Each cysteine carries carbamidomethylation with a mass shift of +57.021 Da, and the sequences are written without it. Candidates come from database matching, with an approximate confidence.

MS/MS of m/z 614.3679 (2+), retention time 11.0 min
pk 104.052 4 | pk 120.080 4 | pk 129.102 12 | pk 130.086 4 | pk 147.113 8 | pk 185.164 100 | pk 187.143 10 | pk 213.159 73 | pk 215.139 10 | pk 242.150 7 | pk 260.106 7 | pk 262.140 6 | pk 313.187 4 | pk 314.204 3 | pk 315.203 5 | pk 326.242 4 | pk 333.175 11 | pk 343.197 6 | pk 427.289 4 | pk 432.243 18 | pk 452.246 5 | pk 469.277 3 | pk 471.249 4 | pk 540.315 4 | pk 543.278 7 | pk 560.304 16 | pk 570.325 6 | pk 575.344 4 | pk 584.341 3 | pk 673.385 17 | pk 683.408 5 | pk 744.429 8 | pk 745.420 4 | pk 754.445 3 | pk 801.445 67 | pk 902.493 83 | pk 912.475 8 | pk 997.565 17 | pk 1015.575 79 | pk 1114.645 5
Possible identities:
1. LVLTGAIQVADK (confidence 99%)
PTMs: none
Error: -1.8 ppm
Explained intensity: 89%
Backbone bonds with an ion: 11 of 11
Precursor neutral mass: 1226.721 Da
Residues whose order the peaks leave open: none
Labelled peaks:
| m/z | ion |
|---|---|
| 129.102 | y1-H2O |
| 130.086 | y1-NH3 |
| 147.113 | y1 |
| 185.164 | a2 |
| 187.143 | internal LT-CO |
| 213.159 | b2 |
| 215.139 | internal LT |
| 242.150 | internal IQ |
| 262.140 | y2 |
| 313.187 | internal AIQ |
| 314.204 | internal VLT |
| 326.242 | b3 |
| 333.175 | y3 |
| 343.197 | internal LTGA |
| 427.289 | b4 |
| 432.243 | y4 |
| 543.278 | y5-NH3 |
| 560.304 | y5 |
| 673.385 | y6 |
| 744.429 | y7 |
| 801.445 | y8 |
| 902.493 | y9 |
| 997.565 | y10-H2O |
| 1015.575 | y10 |
| 1114.645 | y11 |

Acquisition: Cleaved with trypsin. Measurements were performed with Orbitrap Fusion Lumos as the instrument.